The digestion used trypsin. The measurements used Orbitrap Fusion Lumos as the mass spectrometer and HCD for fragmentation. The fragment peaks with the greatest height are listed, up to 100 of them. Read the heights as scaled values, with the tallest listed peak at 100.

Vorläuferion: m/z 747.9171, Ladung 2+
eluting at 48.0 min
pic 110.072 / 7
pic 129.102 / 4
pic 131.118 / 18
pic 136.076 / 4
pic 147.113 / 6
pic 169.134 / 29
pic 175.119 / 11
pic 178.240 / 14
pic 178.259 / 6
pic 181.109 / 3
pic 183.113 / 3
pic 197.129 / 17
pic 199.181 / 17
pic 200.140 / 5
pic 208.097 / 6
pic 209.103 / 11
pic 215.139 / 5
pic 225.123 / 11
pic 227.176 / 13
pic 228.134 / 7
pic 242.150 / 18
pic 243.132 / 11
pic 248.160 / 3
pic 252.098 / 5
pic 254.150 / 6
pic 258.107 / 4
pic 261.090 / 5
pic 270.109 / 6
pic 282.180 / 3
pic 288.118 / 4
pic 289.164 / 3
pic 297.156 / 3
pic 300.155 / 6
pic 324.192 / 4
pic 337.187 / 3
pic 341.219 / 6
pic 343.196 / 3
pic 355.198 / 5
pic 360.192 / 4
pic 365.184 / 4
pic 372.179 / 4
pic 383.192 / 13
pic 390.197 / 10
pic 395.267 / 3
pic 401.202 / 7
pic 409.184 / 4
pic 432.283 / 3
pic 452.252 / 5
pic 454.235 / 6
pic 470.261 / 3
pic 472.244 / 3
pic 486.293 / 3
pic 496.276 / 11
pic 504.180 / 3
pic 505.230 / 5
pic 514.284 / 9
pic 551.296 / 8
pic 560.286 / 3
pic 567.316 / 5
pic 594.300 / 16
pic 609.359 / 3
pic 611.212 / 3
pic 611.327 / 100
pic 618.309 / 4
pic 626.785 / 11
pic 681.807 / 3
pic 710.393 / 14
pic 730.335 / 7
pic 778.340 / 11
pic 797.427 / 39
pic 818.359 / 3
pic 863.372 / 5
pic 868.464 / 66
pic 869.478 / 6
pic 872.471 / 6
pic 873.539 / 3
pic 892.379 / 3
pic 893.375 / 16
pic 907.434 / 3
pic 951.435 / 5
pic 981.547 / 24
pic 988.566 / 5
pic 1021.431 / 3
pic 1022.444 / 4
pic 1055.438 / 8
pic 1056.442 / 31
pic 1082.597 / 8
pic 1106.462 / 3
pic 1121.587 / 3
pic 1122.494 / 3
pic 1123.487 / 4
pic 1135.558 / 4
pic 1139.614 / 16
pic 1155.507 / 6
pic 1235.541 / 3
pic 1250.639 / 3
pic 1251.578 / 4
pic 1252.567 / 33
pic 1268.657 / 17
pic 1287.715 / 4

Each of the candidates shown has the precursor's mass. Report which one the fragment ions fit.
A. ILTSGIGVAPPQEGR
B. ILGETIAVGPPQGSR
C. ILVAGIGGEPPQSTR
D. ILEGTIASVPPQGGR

D, sequence ILEGTIASVPPQGGR.

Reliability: very strong, 99%
Peak assignments: 169.134 (int(VP-CO)), 175.119 (y1), 197.129 (int(VP)), 199.181 (a2), 215.139 (int(TI)), 225.123 (int(LE-H2O)), 227.176 (b2), 243.132 (int(LE)), 270.109 (int(EGT-H2O)), 288.118 (int(EGT)), 289.164 (y3), 300.155 (int(LEG)), 343.196 (int(GTIA)), 355.198 (int(ASVP)), 401.202 (int(LEGT)), 486.293 (a5), 496.276 (b5-H2O), 514.284 (b5), 594.300 (y6-NH3), 609.359 (b6-H2O), 611.327 (y6), 710.393 (y7), 797.427 (y8), 868.464 (y9), 1082.597 (y11), 1139.614 (y12), 1250.639 (y13-H2O), 1268.657 (y13)
Another precursor seems to contribute: LQPVYNC(+57.02)LDAGDK, charge 2, m/z 746.86; its peaks: 147.113 (y1), 242.150 (b2), 390.197 (y4), 618.309 (y6), 778.340 (y7), 892.379 (y8)